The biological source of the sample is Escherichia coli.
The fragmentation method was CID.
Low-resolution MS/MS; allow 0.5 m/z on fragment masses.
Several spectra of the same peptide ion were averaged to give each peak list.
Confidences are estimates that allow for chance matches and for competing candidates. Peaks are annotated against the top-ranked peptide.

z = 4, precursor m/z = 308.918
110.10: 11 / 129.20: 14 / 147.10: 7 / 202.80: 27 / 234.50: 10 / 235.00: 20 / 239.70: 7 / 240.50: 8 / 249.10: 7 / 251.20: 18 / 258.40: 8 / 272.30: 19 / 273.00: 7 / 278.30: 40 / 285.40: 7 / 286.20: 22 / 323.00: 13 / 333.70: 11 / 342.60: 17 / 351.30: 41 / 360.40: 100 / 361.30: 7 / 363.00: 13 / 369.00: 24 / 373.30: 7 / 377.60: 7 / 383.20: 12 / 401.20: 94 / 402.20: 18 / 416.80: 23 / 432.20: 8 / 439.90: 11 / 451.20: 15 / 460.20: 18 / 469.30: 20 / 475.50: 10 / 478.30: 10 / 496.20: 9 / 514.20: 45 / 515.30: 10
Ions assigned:
ion	m/z
y1 +K	147.10
y5	469.30
y7 2+ +LH	360.40
y8 2+ +L	416.80
y8 3+	278.30
b2 +RE	286.20
b3 +D	401.20
b4 +L	514.20
b8 2+	439.90
b9 2+ +A	475.50
b4-H2O	496.20
a3	373.30
a1 or y1-H2O	129.20
b3-H2O or b6 2+	383.20
H immonium	110.10
b3 isotope	402.20
b4 isotope	515.30
Putative IDs:
#1 REDLLHGGAHK (confident, 99%)
PTMs: none
Chemical formula: C52H85N19O16
Calculated monoisotopic mass: 1231.6422 Da
Protein: Tryptophan synthase beta chain (trpB, P0A879)
Position in protein: 77-87
Species: Escherichia coli
Stretches of unproven order: R1-E2, L5-H6